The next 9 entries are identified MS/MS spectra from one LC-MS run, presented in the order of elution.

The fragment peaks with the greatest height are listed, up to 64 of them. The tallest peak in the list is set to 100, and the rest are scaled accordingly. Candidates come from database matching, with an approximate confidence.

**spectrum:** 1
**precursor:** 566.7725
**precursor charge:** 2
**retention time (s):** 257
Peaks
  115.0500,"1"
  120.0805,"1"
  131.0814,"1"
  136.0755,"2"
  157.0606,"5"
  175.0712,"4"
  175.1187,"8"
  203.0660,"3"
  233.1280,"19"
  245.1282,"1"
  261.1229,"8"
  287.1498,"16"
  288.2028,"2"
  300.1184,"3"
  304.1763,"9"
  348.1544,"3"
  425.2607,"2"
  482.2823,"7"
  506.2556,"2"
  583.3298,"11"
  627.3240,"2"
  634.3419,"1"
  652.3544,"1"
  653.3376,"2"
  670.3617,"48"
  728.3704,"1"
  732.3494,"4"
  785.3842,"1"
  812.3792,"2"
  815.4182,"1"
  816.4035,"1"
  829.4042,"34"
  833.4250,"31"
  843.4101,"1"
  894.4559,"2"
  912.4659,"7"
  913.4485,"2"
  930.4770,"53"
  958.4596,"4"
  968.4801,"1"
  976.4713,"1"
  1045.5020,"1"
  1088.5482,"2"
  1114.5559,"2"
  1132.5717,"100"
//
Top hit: SDPYSTGHLR
Conf.: 99%
Molecular formula: C48H73N15O17
Error: -0.4 ppm
Cleavages seen: 9 of 9
Precursor neutral mass: 1131.530 Da
Peak annotations:
136.0755	imm(Y)
175.0712	a2
175.1187	y1
203.0660	b2
233.1280	internal PY-CO
261.1229	internal PY
288.2028	y2
300.1184	b3
348.1544	internal PYS
425.2607	y3
482.2823	y4
583.3298	y5
652.3544	y6-H2O
653.3376	y6-NH3
670.3617	y6
815.4182	y7-H2O
816.4035	y7-NH3
833.4250	y7
912.4659	y8-H2O
913.4485	y8-NH3
930.4770	y8
1045.5020	y9

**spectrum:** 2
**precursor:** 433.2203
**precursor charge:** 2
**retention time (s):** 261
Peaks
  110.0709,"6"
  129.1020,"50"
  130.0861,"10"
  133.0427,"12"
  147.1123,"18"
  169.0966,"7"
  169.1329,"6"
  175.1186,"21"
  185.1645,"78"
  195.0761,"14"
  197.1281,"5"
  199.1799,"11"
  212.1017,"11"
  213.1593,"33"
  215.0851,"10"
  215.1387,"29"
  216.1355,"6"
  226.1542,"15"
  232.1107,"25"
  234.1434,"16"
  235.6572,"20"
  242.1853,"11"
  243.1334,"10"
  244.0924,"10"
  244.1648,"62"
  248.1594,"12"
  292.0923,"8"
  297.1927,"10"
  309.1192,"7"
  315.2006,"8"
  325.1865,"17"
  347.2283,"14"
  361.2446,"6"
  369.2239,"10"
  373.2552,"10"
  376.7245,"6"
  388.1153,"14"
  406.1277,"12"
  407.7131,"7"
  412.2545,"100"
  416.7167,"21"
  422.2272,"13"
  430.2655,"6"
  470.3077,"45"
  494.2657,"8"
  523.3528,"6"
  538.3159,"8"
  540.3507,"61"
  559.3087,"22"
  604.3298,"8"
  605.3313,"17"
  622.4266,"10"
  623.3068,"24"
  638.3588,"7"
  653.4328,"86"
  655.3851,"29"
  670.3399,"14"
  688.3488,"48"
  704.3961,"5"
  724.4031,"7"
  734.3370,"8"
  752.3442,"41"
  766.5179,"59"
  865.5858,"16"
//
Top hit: IEEM[+15.9949]LSK
Conf.: 90%
Molecular formula: C36H64N8O14S
Error: -0.3 ppm
Cleavages seen: 6 of 6
Precursor neutral mass: 864.426 Da
Peak annotations:
129.1020	y1-H2O
130.0861	y1-NH3
147.1123	y1
215.1387	a2
216.1355	y2-H2O
234.1434	y2
243.1334	b2
347.2283	y3
430.2655	y4-CH4SO
494.2657	y4
559.3087	y5-CH4SO
623.3068	y5
688.3488	y6-CH4SO
734.3370	y6-H2O
752.3442	y6

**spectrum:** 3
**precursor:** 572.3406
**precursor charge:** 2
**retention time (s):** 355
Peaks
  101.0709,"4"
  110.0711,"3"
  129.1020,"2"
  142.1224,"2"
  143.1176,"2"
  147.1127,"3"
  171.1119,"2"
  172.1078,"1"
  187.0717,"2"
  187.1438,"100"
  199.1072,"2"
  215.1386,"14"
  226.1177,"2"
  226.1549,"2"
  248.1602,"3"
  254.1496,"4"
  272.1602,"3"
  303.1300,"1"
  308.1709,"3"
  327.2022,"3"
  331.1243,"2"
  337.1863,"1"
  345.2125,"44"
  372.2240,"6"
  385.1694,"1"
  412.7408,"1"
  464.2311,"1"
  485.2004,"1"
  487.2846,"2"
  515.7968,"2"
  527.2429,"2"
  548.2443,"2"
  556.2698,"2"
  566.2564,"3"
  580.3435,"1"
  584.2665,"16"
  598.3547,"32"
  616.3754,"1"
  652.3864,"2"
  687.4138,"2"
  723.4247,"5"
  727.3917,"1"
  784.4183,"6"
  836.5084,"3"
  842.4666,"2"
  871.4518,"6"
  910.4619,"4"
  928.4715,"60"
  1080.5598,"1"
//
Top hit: IGHIAHLNLR
Conf.: 90%
Molecular formula: C51H86N18O12
Error: -0.5 ppm
Cleavages seen: 5 of 9
Precursor neutral mass: 1142.667 Da
Peak annotations:
110.0711	imm(H)
143.1176	a2
171.1119	b2
308.1709	b3
487.2846	y8^2
515.7968	y9^2
652.3864	y5
723.4247	y6
836.5084	y7

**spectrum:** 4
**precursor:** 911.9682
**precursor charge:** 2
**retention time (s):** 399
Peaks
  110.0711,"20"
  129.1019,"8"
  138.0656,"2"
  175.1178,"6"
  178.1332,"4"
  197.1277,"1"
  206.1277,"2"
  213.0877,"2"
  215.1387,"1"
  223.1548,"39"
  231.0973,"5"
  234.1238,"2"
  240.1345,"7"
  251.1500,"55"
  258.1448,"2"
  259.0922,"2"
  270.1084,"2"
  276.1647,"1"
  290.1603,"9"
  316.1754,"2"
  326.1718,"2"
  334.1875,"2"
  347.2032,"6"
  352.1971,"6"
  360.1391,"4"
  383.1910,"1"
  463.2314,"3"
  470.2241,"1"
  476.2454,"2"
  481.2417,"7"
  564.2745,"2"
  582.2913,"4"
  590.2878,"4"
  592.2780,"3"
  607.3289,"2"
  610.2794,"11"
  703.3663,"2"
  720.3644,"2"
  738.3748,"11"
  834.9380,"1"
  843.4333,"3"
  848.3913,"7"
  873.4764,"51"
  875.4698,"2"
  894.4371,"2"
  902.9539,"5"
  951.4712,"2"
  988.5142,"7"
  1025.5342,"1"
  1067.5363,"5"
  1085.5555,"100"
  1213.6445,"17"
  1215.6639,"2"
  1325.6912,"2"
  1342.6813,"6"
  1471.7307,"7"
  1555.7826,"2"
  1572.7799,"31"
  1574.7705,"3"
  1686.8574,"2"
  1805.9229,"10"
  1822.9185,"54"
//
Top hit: HLTEEKPDGLINEATR
Conf.: 99%
Molecular formula: C77H127N23O28
Error: -0.1 ppm
Cleavages seen: 14 of 15
Precursor neutral mass: 1821.922 Da
Peak annotations:
110.0711	imm(H)
175.1178	y1
197.1277	internal LT-H2O
213.0877	internal PD
215.1387	internal LT
223.1548	a2
231.0973	internal TE
240.1345	internal EK-H2O
251.1500	b2
258.1448	internal EK
259.0922	internal EE
270.1084	internal PDG
276.1647	y2
334.1875	b3-H2O
347.2032	y3
352.1971	b3
360.1391	internal TEE
383.1910	internal PDGL
463.2314	b4-H2O
470.2241	internal EKPD
476.2454	y4
481.2417	b4
590.2878	y5
592.2780	b5-H2O
607.3289	y11^2
610.2794	b5
703.3663	y6
720.3644	b6-H2O
738.3748	b6
843.4333	y15^2
873.4764	y8
902.9539	precursor-H2O^2
988.5142	y9
1067.5363	y10-H2O
1085.5555	y10
1213.6445	y11
1342.6813	y12
1471.7307	y13
1572.7799	y14
1822.9185	precursor

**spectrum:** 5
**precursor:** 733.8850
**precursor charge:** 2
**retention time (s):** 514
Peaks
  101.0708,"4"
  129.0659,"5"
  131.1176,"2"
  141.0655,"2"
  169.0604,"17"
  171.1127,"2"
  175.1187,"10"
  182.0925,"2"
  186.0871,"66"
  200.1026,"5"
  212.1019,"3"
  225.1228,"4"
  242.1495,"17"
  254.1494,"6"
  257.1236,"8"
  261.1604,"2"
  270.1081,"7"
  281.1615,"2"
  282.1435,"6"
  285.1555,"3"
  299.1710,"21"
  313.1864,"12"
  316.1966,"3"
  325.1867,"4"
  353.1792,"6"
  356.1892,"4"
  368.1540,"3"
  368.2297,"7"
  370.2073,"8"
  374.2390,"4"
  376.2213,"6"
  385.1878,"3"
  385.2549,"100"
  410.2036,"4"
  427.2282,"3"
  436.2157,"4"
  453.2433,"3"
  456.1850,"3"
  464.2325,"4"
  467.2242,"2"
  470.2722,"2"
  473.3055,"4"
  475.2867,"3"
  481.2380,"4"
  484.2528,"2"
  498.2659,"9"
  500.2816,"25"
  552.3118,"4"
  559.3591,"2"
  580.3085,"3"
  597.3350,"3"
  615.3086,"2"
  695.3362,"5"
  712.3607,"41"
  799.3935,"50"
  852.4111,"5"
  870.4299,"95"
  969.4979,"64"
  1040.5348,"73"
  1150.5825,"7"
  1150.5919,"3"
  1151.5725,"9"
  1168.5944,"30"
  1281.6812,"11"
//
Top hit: GQIQAVASPDDPIR
Conf.: 99%
Molecular formula: C62H103N19O22
Error: +2.0 ppm
Cleavages seen: 11 of 13
Precursor neutral mass: 1465.755 Da
Peak annotations:
101.0708	imm(Q)
169.0604	b2-NH3
171.1127	internal AV
175.1187	y1
186.0871	b2
200.1026	internal QA
242.1495	internal QI
281.1615	b3-H2O
282.1435	b3-NH3
299.1710	b3
313.1864	internal IQA
368.2297	y3-NH3
370.2073	internal QIQ
385.2549	y3
410.2036	b4-NH3
427.2282	b4
470.2722	a5
481.2380	b5-NH3
498.2659	b5
500.2816	y4
580.3085	b6-NH3
597.3350	b6
615.3086	y5
695.3362	y6-NH3
712.3607	y6
799.3935	y7
870.4299	y8
969.4979	y9
1040.5348	y10
1150.5825	y11-H2O
1151.5725	y11-NH3
1168.5944	y11
1281.6812	y12

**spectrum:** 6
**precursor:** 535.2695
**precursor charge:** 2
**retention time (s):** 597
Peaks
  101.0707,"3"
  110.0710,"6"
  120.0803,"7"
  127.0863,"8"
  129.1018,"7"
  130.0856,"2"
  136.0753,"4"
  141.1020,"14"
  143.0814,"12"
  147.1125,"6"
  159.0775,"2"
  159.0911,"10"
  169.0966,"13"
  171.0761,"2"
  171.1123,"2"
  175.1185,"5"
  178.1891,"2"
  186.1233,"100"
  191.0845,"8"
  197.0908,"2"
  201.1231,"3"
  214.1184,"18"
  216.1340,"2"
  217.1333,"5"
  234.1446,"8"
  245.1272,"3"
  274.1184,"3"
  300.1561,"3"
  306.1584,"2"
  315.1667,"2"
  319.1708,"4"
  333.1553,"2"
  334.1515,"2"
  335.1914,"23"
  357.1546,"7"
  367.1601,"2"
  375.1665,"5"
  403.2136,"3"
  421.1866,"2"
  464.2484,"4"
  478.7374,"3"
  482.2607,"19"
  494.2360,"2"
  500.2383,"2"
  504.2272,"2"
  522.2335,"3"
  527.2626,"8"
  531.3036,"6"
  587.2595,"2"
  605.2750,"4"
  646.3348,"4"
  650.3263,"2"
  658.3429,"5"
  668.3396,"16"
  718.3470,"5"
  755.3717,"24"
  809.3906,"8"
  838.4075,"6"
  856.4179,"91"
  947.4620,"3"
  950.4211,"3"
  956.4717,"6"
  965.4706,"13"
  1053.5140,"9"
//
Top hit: NVTSWFTSK
Conf.: 99%
Molecular formula: C49H72N12O15
Error: +0.4 ppm
Cleavages seen: 7 of 8
Precursor neutral mass: 1068.524 Da
Peak annotations:
120.0803	imm(F)
129.1018	y1-H2O
130.0856	y1-NH3
147.1125	y1
159.0911	imm(W)
186.1233	a2
197.0908	b2-NH3
201.1231	internal VT
214.1184	b2
216.1340	y2-H2O
234.1446	y2
274.1184	internal SW
315.1667	b3
335.1914	y3
357.1546	internal TSW-H2O
375.1665	internal TSW
421.1866	internal SWF
464.2484	y4-H2O
482.2607	y4
522.2335	internal TSWF
650.3263	y5-H2O
668.3396	y5
755.3717	y6
838.4075	y7-H2O
856.4179	y7

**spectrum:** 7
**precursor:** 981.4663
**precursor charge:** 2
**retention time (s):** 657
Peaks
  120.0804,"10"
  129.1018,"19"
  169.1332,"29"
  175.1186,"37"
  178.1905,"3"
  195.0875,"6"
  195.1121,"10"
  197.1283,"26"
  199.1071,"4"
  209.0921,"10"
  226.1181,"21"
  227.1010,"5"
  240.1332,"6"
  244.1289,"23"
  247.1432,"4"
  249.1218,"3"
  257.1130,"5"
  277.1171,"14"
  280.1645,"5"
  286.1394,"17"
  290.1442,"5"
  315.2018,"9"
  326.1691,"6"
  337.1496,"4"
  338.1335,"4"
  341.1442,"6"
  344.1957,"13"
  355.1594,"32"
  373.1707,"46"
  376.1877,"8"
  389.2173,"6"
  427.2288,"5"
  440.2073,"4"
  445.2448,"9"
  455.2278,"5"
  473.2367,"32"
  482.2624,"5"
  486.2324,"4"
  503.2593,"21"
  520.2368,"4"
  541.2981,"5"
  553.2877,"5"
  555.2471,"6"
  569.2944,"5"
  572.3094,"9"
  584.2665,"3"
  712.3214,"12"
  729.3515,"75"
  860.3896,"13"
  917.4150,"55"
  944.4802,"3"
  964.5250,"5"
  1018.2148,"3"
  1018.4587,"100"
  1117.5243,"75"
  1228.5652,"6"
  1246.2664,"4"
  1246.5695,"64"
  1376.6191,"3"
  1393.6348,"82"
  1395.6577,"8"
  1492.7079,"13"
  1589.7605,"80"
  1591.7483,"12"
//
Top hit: DKEPVFEVTGMPENVDR
Conf.: 99%
Molecular formula: C84H132N22O30S
Error: -1.0 ppm
Cleavages seen: 14 of 16
Precursor neutral mass: 1960.918 Da
Peak annotations:
120.0804	imm(F)
169.1332	internal PV-CO
175.1186	y1
197.1283	internal PV
226.1181	b2-H2O
227.1010	b2-NH3
244.1289	b2
247.1432	internal VF
249.1218	internal FE-CO
277.1171	internal FE
290.1442	y2
326.1691	internal EPV
341.1442	internal PEN
344.1957	internal PVF
355.1594	b3-H2O
373.1707	b3
376.1877	internal VFE
389.2173	y3
473.2367	internal EPVF
486.2324	y4-NH3
503.2593	y4
541.2981	a5
569.2944	b5
572.3094	internal PVFEV
712.3214	y6-NH3
729.3515	y6
860.3896	y7
917.4150	y8
944.4802	b8
1018.4587	y9
1117.5243	y10
1228.5652	y11-H2O
1246.5695	y11
1376.6191	y12-NH3
1393.6348	y12
1492.7079	y13
1589.7605	y14

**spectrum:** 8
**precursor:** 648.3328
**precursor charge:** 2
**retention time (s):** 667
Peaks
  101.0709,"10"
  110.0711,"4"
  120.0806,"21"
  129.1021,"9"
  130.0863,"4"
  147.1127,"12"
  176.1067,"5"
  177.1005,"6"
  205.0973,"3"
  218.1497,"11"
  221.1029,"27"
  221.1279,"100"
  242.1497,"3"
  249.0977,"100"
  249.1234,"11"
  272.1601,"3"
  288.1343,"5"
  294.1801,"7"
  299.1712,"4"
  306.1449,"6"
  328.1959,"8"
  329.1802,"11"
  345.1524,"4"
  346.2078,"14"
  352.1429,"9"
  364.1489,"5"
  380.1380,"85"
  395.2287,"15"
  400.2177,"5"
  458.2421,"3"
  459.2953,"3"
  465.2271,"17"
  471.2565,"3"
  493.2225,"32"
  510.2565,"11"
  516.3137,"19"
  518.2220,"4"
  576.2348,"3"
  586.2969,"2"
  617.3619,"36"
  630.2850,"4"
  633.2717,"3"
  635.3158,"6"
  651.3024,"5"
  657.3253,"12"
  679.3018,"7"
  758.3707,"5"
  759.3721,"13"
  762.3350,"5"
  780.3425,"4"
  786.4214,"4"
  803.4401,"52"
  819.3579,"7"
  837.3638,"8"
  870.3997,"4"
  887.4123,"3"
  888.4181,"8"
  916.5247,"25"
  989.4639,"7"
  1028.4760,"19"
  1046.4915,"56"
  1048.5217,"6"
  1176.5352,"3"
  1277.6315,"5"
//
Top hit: [-17.0265]-QHMLWTGIQAK
Conf.: 99%
Molecular formula: C59H90N16O15S
Error: +1.4 ppm
Cleavages seen: 9 of 10
Precursor neutral mass: 1294.651 Da
Peak annotations:
101.0709	imm(Q)
110.0711	imm(H)
129.1021	y1-H2O
130.0863	y1-NH3
147.1127	y1
218.1497	y2
221.1029	a2
242.1497	internal IQ
249.0977	b2
272.1601	internal TGI
288.1343	internal WT
299.1712	internal GIQ
328.1959	y3-H2O
329.1802	y3-NH3
345.1524	internal WTG
346.2078	y3
352.1429	a3
380.1380	b3
400.2177	internal TGIQ
458.2421	internal LWTG
459.2953	y4
465.2271	a4
493.2225	b4
516.3137	y5
617.3619	y6
651.3024	a5
679.3018	b5
762.3350	b6-H2O
780.3425	b6
786.4214	y7-NH3
803.4401	y7
819.3579	b7-H2O
837.3638	b7
916.5247	y8

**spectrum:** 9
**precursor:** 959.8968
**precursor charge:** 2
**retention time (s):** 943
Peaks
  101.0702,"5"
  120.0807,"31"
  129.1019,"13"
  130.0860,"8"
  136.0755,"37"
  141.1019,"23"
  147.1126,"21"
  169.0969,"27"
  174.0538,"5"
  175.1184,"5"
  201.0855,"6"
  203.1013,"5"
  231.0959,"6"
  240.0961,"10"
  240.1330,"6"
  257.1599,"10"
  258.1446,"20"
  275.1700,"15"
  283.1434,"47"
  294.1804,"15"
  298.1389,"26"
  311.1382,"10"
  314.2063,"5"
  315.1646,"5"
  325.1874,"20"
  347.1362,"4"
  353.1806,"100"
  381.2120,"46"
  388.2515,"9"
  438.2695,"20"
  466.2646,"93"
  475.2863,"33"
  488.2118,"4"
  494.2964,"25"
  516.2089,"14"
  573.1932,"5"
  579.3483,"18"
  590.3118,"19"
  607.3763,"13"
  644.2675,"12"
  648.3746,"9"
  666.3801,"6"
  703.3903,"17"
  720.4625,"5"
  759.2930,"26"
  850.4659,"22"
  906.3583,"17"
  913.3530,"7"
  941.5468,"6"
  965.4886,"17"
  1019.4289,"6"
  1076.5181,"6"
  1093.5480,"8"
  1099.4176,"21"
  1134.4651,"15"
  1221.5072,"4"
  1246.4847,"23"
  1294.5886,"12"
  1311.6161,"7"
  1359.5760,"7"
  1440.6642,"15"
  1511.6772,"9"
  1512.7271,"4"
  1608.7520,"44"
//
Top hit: TEAEELFGETMEMMDR
Conf.: 90%
Molecular formula: C78H123N19O31S3
Error: -0.2 ppm
Cleavages seen: 6 of 15
Precursor neutral mass: 1917.779 Da
Peak annotations:
120.0807	imm(F)
175.1184	y1
203.1013	a2
231.0959	b2
913.3530	y7
1099.4176	y9
1246.4847	y10
1359.5760	y11

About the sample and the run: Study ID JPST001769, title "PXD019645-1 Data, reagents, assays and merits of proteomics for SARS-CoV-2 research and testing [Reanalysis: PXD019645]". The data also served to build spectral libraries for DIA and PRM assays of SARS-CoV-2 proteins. Protease for the digest: trypsin. Run on Orbitrap Fusion Lumos.